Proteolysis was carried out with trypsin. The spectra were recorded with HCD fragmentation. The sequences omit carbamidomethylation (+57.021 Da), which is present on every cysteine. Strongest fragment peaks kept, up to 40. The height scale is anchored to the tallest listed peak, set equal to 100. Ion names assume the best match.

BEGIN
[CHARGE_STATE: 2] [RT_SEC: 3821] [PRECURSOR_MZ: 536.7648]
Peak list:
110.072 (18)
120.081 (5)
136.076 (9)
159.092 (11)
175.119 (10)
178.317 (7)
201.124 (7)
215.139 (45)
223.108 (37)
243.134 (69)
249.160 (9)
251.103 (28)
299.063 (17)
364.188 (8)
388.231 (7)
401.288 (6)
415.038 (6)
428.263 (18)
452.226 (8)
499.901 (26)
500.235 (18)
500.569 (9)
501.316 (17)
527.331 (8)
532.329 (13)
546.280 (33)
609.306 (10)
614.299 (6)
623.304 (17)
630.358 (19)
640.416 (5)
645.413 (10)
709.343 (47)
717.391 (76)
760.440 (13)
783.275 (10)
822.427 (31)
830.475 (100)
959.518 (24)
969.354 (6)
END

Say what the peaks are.
175.12: y1
546.28: y5
709.34: y6
822.43: y7
251.10: b2
364.19: b3
223.11: a2
136.08: immonium Y
159.09: immonium W

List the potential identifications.
SYLYGAWGR (firm)